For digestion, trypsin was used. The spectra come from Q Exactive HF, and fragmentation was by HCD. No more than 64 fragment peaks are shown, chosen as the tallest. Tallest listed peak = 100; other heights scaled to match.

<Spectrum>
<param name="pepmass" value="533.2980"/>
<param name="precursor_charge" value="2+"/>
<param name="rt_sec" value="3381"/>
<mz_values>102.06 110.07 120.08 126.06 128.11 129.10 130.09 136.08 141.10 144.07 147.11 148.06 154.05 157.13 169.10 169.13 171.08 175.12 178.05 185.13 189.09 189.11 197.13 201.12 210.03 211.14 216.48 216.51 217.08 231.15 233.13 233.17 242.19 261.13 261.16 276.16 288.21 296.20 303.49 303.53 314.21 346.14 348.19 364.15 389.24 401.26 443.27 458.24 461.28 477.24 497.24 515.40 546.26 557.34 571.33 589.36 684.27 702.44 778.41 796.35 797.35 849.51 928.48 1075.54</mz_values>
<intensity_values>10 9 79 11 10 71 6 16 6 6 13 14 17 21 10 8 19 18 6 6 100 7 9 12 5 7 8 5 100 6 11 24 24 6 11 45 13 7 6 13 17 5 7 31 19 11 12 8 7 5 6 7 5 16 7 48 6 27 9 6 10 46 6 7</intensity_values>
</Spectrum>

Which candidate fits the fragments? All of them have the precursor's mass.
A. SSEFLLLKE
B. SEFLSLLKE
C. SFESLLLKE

Which one? B, SEFLSLLKE.

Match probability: 0.99
What each peak is:
  189.09 a2
  217.08 b2
  120.08 imm F
  589.36 y5
  849.51 y7
  276.16 y2
  364.15 b3
  702.44 y6
  242.19 int. LK
  233.17 int. FL-CO
  389.24 y3
  314.21 int. LSL
  148.06 y1
  201.12 int. LS
  261.16 int. FL
  102.06 imm E
  296.20 int. LSL-H2O
  461.28 int. FLSL
  348.19 int. FLS
  546.26 b5-H2O
  346.14 b3-H2O
  477.24 b4